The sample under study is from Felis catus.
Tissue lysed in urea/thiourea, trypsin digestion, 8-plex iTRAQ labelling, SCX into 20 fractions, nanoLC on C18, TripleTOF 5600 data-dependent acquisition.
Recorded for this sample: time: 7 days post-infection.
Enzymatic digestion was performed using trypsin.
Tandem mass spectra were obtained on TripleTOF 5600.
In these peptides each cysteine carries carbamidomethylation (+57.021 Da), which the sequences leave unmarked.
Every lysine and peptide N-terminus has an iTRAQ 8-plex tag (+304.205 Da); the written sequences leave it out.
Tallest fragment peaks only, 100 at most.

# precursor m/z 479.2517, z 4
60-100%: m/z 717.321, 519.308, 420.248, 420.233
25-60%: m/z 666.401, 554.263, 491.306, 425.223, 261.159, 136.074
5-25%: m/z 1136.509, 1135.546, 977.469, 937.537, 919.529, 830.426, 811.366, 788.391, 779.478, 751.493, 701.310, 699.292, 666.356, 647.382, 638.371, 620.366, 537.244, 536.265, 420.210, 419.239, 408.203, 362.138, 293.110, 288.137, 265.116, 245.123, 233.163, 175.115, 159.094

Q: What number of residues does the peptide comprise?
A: Number of residues: 13.

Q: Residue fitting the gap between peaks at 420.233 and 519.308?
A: The two peaks differ by 99.075; this matches valine (V), residue mass 99.068.

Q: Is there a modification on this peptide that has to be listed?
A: No, none.

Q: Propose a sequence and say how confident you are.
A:
1) DVFLGTFLYEYSR, secure

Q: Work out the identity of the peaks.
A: imm Y 136.074 | y2-NH3+ 245.123 | FL internal 261.159 | b1+ 420.233 | y3+ 425.223 | a2+ 491.306 | b2+ 519.308 | y4+ 554.263 | a3+ 638.371 | y5+ 717.321 | b6-H2O+ 919.529 | b6+ 937.537 | y7+ 977.469 | y9+ 1135.546

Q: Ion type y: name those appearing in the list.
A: y3, y4, y5, y7 and y9.

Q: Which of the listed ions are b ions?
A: b1, b2 and b6.

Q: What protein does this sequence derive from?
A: Albumin (ALB, P49064), residues 348 to 360.

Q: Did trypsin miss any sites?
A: No.